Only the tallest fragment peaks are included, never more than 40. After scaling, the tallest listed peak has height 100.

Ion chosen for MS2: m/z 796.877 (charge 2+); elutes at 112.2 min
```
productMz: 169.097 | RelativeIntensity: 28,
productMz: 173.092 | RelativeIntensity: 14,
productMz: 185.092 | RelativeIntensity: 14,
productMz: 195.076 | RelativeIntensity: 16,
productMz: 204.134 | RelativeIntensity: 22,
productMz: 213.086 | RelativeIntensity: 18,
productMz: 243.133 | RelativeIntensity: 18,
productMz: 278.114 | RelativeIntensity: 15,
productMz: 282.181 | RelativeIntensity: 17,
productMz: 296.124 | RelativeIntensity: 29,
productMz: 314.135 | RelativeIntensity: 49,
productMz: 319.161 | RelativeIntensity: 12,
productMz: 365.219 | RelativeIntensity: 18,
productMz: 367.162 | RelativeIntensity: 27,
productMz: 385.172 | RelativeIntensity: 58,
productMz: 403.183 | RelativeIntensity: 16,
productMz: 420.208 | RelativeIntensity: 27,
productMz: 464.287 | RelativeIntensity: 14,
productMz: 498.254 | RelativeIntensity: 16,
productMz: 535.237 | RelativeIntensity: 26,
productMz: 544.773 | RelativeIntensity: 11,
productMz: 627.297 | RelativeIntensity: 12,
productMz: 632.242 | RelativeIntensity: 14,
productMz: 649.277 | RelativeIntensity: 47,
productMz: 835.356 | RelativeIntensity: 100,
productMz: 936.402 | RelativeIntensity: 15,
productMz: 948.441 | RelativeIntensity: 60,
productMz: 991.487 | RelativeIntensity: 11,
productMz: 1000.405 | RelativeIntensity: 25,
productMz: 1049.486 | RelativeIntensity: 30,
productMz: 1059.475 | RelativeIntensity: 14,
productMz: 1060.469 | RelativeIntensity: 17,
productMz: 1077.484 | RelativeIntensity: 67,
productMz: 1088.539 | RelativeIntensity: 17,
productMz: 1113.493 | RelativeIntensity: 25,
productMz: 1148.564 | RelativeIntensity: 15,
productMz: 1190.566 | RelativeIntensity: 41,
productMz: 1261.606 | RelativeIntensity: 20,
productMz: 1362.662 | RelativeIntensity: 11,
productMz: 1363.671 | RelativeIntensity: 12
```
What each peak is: {"y2 +GK": 204.134, "y3 +D": 319.161, "y4 +T": 420.208, "y5 +D": 535.237, "y6 +N": 649.277, "y7 +W": 835.356, "y8 +I": 948.441, "y9 +E": 1077.484, "y10 +L": 1190.566, "y11 +A": 1261.606, "y12 +T": 1362.662, "b4": 403.183, "y9-H2O": 1059.475, "b2-H2O": 213.086, "b3-H2O": 314.135, "b4-H2O": 385.172, "b5-H2O": 498.254, "b6-H2O": 627.297, "internal-TA": 173.092, "internal-LE": 243.133, "y9-H2O M+1": 1060.469, "y12 M+1": 1363.671}
Proposed peptide: ETTALEIWNDTDGK (confidence 0.99)
Mods: none | Elemental formula: C68H105N17O27 | Calculated monoisotopic mass: 1591.7366 Da | Matched intensity: 67% | Bond coverage: 11 of 13 | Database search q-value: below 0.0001 | Residues the ladder does not order: E1-T2, G13-K14

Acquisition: Sample details: organism: Bdellovibrio bacteriovorus; material: cells; extract: whole cell extract; method: Q Exactive, HCD, 120 min gradient. Digestion enzyme: trypsin. Fragmentation was carried out by HCD.